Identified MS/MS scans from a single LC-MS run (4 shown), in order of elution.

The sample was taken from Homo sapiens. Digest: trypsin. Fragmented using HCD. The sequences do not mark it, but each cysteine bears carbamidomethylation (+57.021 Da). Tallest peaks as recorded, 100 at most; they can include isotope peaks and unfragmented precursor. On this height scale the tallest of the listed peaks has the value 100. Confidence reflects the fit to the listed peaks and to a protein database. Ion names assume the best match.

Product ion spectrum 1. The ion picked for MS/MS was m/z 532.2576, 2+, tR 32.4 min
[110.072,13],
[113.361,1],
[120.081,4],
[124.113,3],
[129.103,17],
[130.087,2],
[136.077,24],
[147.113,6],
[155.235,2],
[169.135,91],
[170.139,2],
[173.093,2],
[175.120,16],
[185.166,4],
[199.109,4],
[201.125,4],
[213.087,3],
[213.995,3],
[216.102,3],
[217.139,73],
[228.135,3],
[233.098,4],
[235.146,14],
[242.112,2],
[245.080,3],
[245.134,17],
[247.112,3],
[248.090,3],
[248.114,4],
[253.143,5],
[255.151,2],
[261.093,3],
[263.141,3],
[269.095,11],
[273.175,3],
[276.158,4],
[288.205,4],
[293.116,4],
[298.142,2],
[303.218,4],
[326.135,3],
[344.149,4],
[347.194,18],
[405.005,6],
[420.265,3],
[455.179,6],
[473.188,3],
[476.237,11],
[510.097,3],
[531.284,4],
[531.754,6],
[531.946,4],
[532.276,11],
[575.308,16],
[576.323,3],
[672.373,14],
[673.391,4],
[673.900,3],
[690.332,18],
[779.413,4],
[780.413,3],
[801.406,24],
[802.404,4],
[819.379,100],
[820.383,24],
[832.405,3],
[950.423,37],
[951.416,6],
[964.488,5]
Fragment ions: 819.38 = y7, 217.14 = a2, 950.42 = y8, 820.38 = y7 M+1, 347.19 = y3, 690.33 = y6, 129.10 = y1-H2O, 245.13 = b2, 575.31 = y5, 476.24 = y4, 147.11 = y1, 344.15 = EDV internal, 276.16 = y2, 233.10 = ME-CO internal, 245.08 = ED internal, 261.09 = ME internal, 473.19 = EDVE internal, 326.14 = EDV-H2O internal, 130.09 = y1-NH3
Best hit: LMEDVEAEK [99%]
Mods: none; Error: +9.7 ppm; Explained intensity: 50%

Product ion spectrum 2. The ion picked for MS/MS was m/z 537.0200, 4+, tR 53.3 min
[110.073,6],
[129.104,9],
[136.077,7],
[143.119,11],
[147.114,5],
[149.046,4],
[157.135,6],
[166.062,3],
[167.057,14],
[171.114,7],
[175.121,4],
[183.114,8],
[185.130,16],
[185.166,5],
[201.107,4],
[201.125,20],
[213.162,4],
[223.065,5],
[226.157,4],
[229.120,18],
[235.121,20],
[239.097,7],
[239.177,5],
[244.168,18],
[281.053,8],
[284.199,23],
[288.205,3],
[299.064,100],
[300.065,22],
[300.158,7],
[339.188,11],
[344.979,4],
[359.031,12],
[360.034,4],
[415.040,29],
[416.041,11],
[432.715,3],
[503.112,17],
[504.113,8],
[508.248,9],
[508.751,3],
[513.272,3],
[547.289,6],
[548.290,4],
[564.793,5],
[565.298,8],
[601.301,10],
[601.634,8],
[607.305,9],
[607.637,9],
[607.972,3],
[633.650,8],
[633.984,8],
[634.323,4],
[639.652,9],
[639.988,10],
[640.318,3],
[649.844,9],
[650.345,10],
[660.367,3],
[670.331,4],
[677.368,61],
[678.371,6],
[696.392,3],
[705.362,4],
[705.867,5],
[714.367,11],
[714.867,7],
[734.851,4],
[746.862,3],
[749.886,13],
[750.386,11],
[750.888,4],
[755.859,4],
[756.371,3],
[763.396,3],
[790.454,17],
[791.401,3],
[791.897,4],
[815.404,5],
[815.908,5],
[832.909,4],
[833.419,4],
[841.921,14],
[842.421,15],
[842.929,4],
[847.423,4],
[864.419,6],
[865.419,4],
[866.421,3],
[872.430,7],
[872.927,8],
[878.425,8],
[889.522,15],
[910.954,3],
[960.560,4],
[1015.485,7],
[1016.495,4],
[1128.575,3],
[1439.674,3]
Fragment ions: 677.37 = b6, 201.13 = a2, 229.12 = b2, 244.17 = y2, 842.42 = y14++ M+1, 841.92 = y14++, 339.19 = b6++, 639.99 = y16+++ M+1, 607.31 = y15+++, 607.64 = y15+++ M+1, 639.65 = y16+++, 129.10 = y1-H2O, 565.30 = y5, 136.08 = immonium Y, 547.29 = y5-H2O, 678.37 = b6 M+1, 110.07 = immonium H, 147.11 = y1, 548.29 = y5-H2O M+1, 670.33 = y11++, 791.90 = y13++ M+1, 734.85 = y12++, 832.91 = y14-H2O++, 842.93 = y14++ M+2, 226.16 = y2-H2O, 640.32 = y16+++ M+2, 508.75 = y17++++, 607.97 = y15+++ M+2, 791.40 = y13++
Best hit: LDPHTLEVMRSWDTGYPK [99%]
Mods: none; Error: +6.9 ppm; Explained intensity: 31%

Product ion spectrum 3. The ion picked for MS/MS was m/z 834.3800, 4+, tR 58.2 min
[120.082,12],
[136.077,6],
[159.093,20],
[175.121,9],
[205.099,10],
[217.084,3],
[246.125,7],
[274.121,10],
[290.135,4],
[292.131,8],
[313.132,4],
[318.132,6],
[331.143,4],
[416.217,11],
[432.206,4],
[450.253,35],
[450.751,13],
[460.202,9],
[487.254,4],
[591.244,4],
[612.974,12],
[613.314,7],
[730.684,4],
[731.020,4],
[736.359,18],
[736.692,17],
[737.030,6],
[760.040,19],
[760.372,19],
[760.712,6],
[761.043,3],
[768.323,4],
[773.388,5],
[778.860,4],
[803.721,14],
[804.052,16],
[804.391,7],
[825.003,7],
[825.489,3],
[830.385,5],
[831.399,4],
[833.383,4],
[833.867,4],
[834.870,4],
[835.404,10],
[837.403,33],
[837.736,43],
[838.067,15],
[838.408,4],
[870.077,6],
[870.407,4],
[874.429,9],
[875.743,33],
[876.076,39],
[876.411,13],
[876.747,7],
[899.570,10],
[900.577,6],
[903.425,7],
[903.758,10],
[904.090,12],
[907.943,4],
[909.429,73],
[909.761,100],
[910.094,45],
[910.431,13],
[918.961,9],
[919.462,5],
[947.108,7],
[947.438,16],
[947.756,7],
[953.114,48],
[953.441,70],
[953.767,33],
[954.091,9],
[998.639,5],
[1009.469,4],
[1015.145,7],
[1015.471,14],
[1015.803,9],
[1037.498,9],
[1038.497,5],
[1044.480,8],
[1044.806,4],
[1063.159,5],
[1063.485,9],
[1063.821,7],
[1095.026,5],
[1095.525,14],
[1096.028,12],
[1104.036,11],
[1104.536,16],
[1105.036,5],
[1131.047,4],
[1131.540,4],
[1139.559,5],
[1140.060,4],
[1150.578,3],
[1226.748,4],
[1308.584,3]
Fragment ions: 909.76 = y23+++ M+1, 909.43 = y23+++, 953.44 = y24+++ M+1, 953.11 = y24+++, 910.09 = y23+++ M+2, 837.74 = y21+++ M+1, 876.08 = y22+++ M+1, 450.25 = y7++, 837.40 = y21+++, 875.74 = y22+++, 159.09 = immonium W, 760.04 = y19+++, 760.37 = y19+++ M+1, 736.36 = y18+++, 736.69 = y18+++ M+1, 804.05 = y20+++ M+1, 1104.54 = y18++ M+1, 838.07 = y21+++ M+2, 1095.53 = y18-NH3++, 803.72 = y20+++, 1015.47 = y25+++ M+1, 910.43 = y23+++ M+3, 876.41 = y22+++ M+2, 450.75 = y7++ M+1, 120.08 = immonium F, 612.97 = y14+++, 1096.03 = y18-NH3++ M+1, 1104.04 = y18++, 205.10 = b2, 274.12 = b3-H2O, 1015.80 = y25+++ M+2, 918.96 = y14++, 175.12 = y1, 1063.49 = y27+++ M+1, 460.20 = b4-H2O, 292.13 = b3, 876.75 = y22+++ M+3, 1063.82 = y27+++ M+2, 1015.15 = y25+++, 613.31 = y14+++ M+1, 804.39 = y20+++ M+2, 760.71 = y19+++ M+2, 318.13 = WM internal, 136.08 = immonium Y, 737.03 = y18+++ M+2, 1105.04 = y18++ M+2, 919.46 = y14++ M+1, 1063.16 = y27+++, 1139.56 = y19++, 1095.03 = y18-H2O++, 1131.54 = y19-NH3++ M+1, 1131.05 = y19-NH3++, 591.24 = b5-H2O, 1140.06 = y19++ M+1, 290.14 = WM-CO internal, 838.41 = y21+++ M+3, 313.13 = GSW-H2O internal, 331.14 = GSW internal, 761.04 = y19+++ M+3, 217.08 = TD internal
Best hit: FGSWMTDTMAPSADSRVWYMDGYYKGRR [99%]
Mods: none; Error: +3.4 ppm; Explained intensity: 78%

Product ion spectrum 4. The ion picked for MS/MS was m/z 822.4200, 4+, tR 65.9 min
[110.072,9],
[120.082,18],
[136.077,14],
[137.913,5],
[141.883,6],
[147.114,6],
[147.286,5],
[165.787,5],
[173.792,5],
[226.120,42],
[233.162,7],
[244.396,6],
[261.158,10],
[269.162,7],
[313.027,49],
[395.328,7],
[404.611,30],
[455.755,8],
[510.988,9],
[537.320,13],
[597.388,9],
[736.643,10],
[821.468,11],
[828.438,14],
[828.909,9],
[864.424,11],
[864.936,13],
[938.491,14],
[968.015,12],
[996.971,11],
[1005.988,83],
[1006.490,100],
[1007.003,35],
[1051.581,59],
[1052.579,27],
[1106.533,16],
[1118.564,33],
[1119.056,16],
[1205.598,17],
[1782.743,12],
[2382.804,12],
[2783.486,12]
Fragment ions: 1006.49 = y18++ M+1, 1005.99 = y18++, 1051.58 = b9, 226.12 = PQ internal, 1118.56 = y20++, 1052.58 = b9 M+1, 120.08 = immonium F, 1205.60 = y10, 1106.53 = y9, 938.49 = b8, 136.08 = immonium Y, 828.44 = y7, 996.97 = y18-H2O++, 864.42 = y16++, 261.16 = y2, 828.91 = y15++, 110.07 = immonium H, 147.11 = y1
Best hit: GQNFIQHLLPQPWAGTGHVVYN(deam)GSLFYNK [90%]
Mods: deamidation on N22; Error: +4.5 ppm; Explained intensity: 62%